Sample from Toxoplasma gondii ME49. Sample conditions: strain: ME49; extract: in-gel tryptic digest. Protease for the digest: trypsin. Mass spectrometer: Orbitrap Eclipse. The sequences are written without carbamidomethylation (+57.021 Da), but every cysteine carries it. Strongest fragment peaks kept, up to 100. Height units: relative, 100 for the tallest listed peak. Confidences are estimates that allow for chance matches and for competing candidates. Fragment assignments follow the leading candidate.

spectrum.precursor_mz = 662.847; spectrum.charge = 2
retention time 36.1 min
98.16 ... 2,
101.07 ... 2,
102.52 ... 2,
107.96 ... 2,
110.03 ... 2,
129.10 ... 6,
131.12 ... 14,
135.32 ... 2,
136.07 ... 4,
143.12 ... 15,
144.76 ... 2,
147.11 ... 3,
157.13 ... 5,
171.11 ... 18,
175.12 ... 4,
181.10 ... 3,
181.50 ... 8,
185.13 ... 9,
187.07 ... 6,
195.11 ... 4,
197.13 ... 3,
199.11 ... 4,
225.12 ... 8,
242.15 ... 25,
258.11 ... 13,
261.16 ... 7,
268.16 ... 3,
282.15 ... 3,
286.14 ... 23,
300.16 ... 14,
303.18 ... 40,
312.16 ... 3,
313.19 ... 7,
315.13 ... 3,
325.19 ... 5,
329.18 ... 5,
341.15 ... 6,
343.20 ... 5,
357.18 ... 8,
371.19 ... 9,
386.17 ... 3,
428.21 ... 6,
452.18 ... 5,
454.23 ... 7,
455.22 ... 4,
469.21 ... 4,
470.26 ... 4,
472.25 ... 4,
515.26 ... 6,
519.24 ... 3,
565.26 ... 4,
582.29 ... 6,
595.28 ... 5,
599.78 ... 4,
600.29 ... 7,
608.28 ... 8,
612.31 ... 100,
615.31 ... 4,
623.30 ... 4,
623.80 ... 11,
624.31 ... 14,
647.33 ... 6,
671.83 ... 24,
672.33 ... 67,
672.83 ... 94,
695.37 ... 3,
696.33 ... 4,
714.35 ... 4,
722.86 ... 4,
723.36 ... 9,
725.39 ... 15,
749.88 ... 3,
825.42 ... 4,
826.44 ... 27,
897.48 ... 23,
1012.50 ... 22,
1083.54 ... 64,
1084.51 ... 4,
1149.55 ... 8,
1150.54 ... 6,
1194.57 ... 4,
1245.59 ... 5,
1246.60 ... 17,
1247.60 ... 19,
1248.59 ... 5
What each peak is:
175.12,y1+
303.18,y2+
515.26,y4+
612.31,y5+
725.39,y6+
826.44,y7+
897.48,y8+
1012.50,y9+
1083.54,y10+
242.15,b2+
313.19,b3+
428.21,b4+
595.28,y5-NH3+
1194.57,y11-NH3+
225.12,b2-NH3+
582.29,b6-H2O+
695.37,b7-H2O+
258.11,internal ADA
315.13,internal QAD
341.15,internal PDQ
386.17,internal QADA
101.07,Q immonium
Likeliest peptide: LQADATLPPDQR, 99%
Formula: C56H93N17O20
Backbone bonds with an ion: 9 of 11
Species: Toxoplasma gondii
Measured neutral mass: 1323.679 Da
Another precursor seems to contribute: VADALATPPSGEEVKEENK (3+, m/z 662.00): y1+ 147.11, b2+ 171.11, y2+ 261.16, b3+ 286.14, b4+ 357.18, b5+ 470.26, y4+ 519.24, y5+ 647.33, y11+ 1245.59